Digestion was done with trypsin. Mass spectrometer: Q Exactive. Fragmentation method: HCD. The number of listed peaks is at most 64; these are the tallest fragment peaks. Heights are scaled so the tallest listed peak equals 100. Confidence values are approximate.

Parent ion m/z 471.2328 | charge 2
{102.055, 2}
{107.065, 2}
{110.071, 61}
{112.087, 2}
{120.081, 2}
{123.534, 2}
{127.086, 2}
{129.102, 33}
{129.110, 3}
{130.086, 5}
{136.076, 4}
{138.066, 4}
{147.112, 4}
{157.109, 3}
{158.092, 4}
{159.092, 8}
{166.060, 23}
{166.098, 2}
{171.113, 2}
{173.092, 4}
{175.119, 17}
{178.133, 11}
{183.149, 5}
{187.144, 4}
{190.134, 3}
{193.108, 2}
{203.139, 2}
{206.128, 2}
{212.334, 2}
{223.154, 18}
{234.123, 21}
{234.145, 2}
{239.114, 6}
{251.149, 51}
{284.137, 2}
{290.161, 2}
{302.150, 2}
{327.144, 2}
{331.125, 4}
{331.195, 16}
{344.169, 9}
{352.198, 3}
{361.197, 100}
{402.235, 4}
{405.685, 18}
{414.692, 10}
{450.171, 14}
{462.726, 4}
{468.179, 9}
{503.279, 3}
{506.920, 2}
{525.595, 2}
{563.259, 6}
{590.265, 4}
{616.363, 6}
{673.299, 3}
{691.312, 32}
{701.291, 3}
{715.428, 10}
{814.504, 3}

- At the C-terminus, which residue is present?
  R (arginine).

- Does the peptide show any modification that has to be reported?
  None to report.

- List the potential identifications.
  1. LHTNDWR	fairly high

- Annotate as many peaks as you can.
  [(110.071, "H immonium"), (112.087, "R-NH3 immonium"), (157.109, "y1-H2O"), (158.092, "y1-NH3"), (159.092, "W immonium"), (175.119, "y1"), (223.154, "a2"), (239.114, "internal HT"), (251.149, "b2"), (331.125, "internal TND"), (344.169, "y2-NH3"), (352.198, "b3"), (361.197, "y2"), (405.685, "y6-H2O^2"), (414.692, "y6^2"), (468.179, "internal HTND"), (563.259, "b5-H2O"), (590.265, "y4"), (673.299, "y5-H2O"), (691.312, "y5")]